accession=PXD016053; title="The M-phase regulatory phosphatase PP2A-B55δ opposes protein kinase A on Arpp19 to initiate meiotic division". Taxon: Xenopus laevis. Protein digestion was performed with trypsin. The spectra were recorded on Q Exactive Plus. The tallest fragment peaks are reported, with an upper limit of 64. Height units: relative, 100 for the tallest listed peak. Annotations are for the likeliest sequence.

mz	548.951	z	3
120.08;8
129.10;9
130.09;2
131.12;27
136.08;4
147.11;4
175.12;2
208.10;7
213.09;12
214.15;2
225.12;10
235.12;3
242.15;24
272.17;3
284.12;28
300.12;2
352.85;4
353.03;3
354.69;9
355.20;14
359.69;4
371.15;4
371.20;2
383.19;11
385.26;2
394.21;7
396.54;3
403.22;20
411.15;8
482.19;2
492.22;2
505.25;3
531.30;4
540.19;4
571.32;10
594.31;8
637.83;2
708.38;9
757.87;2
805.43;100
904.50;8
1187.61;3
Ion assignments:
mz,ion
175.12,y1 +R
272.17,y2 +P
385.26,y3 +L
571.32,y5 +GE
708.38,y6 +H
354.69,y6^2+
805.43,y7 +P
403.22,y7^2+
904.50,y8 +V
1187.61,y11 +PDA
594.31,y11^2+
637.83,y12^2+ +S
242.15,b2 +LQ
394.21,y7-H2O^2+
225.12,b2-NH3
214.15,a2
213.09,int PD
235.12,int PH
284.12,int PDA
300.12,int SPD
371.15,int SPDA
383.19,int PDAV
Candidate: LQESPDAVPHGELPR
Assignment confidence: 99%
Modified residues: none
Chemical formula: C71H113N21O24
Measured neutral mass: 1643.831 Da